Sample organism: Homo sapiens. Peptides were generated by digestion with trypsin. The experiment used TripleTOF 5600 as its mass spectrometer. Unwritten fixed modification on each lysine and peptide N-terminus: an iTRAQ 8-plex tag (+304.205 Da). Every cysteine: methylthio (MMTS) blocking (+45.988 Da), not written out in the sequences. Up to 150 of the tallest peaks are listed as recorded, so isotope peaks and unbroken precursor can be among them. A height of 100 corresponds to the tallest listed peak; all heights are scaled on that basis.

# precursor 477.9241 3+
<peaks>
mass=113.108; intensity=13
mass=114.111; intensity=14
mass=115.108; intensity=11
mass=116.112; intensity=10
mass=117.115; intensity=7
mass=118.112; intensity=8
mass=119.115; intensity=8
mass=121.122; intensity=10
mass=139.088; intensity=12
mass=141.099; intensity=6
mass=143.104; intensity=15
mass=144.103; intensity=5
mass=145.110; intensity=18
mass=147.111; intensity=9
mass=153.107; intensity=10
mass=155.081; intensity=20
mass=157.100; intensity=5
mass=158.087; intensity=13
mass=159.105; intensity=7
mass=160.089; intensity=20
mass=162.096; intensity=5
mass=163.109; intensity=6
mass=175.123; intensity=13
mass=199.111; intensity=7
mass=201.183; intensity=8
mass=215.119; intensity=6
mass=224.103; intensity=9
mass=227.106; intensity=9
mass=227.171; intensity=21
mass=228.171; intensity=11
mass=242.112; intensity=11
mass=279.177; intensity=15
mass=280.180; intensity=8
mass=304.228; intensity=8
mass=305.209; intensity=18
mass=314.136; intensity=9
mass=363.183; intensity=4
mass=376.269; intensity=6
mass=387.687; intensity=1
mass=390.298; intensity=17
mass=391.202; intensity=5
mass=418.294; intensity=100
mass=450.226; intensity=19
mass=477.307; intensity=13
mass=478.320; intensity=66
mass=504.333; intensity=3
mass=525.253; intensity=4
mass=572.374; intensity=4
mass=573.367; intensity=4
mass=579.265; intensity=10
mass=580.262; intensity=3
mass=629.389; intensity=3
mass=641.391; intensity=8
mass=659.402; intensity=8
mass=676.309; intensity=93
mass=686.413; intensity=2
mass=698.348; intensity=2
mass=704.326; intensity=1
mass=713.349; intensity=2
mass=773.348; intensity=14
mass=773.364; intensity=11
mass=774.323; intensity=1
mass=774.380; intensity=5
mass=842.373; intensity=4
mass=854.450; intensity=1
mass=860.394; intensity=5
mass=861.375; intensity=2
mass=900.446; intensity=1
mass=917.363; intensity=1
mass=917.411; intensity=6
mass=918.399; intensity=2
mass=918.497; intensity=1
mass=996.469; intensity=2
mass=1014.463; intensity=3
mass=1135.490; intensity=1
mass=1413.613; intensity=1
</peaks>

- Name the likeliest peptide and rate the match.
    IPGSPPESMGR [99%]

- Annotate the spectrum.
  m/z 113.108: reporter
m/z 114.111: reporter
m/z 115.108: reporter
m/z 116.112: reporter
m/z 117.115: reporter
m/z 118.112: reporter
m/z 119.115: reporter
m/z 121.122: reporter
m/z 155.081: internal PG
m/z 224.103: internal PGS-H2O
m/z 242.112: internal PGS
m/z 314.136: internal PES
m/z 363.183: y(3)
m/z 390.298: a(1)
m/z 418.294: b(1)
m/z 572.374: b(3)
m/z 579.265: y(5)
m/z 641.391: b(4)-H2O
m/z 659.402: b(4)
m/z 676.309: y(6)
m/z 773.364: y(7)
m/z 842.373: y(8)-H2O
m/z 860.394: y(8)
m/z 917.411: y(9)
m/z 996.469: y(10)-H2O
m/z 1014.463: y(10)

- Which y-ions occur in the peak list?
  y3, y5, y6, y7, y8, y9 and y10.

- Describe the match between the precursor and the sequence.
  The theoretical value, m/z 477.9238, yields a relative error of +0.7 ppm.

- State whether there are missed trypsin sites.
  There are none.